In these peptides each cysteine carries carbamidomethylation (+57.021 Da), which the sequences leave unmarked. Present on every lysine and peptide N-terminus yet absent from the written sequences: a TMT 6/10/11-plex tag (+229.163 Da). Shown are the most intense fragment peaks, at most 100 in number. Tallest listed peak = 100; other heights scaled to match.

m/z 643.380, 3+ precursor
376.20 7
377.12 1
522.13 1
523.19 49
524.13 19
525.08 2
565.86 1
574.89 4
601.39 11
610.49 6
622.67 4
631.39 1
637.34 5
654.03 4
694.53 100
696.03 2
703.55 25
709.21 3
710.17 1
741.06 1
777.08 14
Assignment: ILVNSQYTASVFK [probable, 90%]
PTMs: only the fixed ones | Matched intensity: 95% | Bond coverage: 5 of 12 | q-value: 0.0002 | Organism: Mus musculus | Observed mass: 1927.118 Da | Order taken from the database: I1-T8
Matched peaks: y1 376.20, y1 M+1 377.12, y2 523.19, y2 M+1 524.13, b8²⁺ 574.89, b9-H2O²⁺ 601.39, b9²⁺ 610.49, prec-H2O³⁺ 637.34, b10²⁺ 654.03, b11-H2O²⁺ 694.53, b11²⁺ 703.55, y4 709.21, y4 M+1 710.17, b12²⁺ 777.08

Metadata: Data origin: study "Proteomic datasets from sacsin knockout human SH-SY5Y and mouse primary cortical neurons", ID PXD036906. The sample originates from Mus musculus. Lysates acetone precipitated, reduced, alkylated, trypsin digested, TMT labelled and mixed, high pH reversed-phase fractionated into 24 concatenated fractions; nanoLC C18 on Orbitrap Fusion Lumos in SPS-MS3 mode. The digesting enzyme was trypsin. Fragmented using CID. Fragment tolerance: 0.5 m/z.